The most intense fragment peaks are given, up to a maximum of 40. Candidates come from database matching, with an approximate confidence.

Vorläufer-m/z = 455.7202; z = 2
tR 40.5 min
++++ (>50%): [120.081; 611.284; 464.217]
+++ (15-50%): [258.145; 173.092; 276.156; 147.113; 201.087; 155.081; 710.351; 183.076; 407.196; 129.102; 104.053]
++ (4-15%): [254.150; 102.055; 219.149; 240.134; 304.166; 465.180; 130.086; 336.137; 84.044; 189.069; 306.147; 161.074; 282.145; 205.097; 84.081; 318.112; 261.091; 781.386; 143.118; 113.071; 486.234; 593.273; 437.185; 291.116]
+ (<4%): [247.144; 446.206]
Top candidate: EAVFGMEK
Estimated probability: 99%
PTMs: none
Observed mass: 909.426 Da
Order not shown by the fragments: none
Fragment assignments: 84.044 immonium E-H2O, 84.081 immonium K-NH3, 102.055 a1+, 104.053 immonium M, 120.081 immonium F, 129.102 y1-H2O+, 130.086 y1-NH3+, 147.113 y1+, 161.074 internal GM-CO, 173.092 a2+, 183.076 b2-H2O+, 189.069 internal GM, 201.087 b2+, 205.097 internal FG, 219.149 internal VF-CO, 247.144 internal VF, 258.145 y2-H2O+, 261.091 internal ME, 276.156 y2+, 282.145 b3-H2O+, 304.166 internal VFG, 306.147 y5++, 318.112 internal GME, 336.137 internal FGM, 407.196 y3+, 446.206 y4-H2O+, 464.217 y4+, 465.180 internal FGME, 486.234 b5-H2O+, 593.273 y5-H2O+, 611.284 y5+, 710.351 y6+, 781.386 y7+

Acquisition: The analysed material came from Arabidopsis thaliana. Sample details: genotype: DCS3 overexpression (HA tag); treatment: immunoprecipitation bait DCS3 (HA tag). The protease used was trypsin. For these measurements the instrument was Orbitrap Fusion and fragmentation was done by HCD.